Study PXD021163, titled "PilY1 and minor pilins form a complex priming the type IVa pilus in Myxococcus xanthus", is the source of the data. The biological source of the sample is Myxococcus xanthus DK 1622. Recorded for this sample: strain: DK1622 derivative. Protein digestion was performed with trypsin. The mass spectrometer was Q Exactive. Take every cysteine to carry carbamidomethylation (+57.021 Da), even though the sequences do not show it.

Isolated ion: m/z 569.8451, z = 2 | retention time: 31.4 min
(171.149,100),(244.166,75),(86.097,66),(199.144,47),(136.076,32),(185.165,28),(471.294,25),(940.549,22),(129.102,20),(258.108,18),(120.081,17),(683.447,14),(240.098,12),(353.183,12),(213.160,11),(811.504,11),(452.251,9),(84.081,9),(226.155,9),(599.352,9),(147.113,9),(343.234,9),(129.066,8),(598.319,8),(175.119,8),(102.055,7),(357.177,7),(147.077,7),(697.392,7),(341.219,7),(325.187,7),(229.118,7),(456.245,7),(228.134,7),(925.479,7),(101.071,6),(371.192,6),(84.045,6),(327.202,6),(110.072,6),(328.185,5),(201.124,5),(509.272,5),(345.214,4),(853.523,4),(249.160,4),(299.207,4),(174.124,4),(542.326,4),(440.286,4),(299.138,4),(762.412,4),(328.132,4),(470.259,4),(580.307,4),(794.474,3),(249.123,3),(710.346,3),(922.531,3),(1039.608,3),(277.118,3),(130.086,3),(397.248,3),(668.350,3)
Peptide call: VVEQIVGAVPK [very high]
Elemental formula: C52H91N13O15
Error: -0.1 ppm
Explained intensity: 78%
Organism: Myxococcus xanthus
Precursor neutral mass: 1137.676 Da
Peaks accounted for: 147.113 y1; 244.166 y2; 343.234 y3; 471.294 y5; 683.447 y7; 811.504 y8; 940.549 y9; 1039.608 y10; 199.144 b2; 328.185 b3; 456.245 b4; 129.102 y1-H2O; 130.086 y1-NH3; 226.155 y2-H2O; 397.248 y4-NH3; 794.474 y8-NH3; 922.531 y9-H2O; 171.149 a2; 129.066 internal GA; 185.165 internal IV-CO; 201.124 internal VE-CO; 213.160 internal IV; 228.134 internal VGA; 229.118 internal VE; 240.098 internal EQ-H2O; 258.108 internal EQ; 325.187 internal GAVP; 327.202 internal VGAV; 341.219 internal QIV; 353.183 internal EQI-H2O; 357.177 internal VEQ; 371.192 internal EQI; 470.259 internal VEQI; 84.045 Imm-E-H2O; 84.081 Imm-K-NH3; 86.097 Imm-L/I; 101.071 Imm-Q; 102.055 Imm-E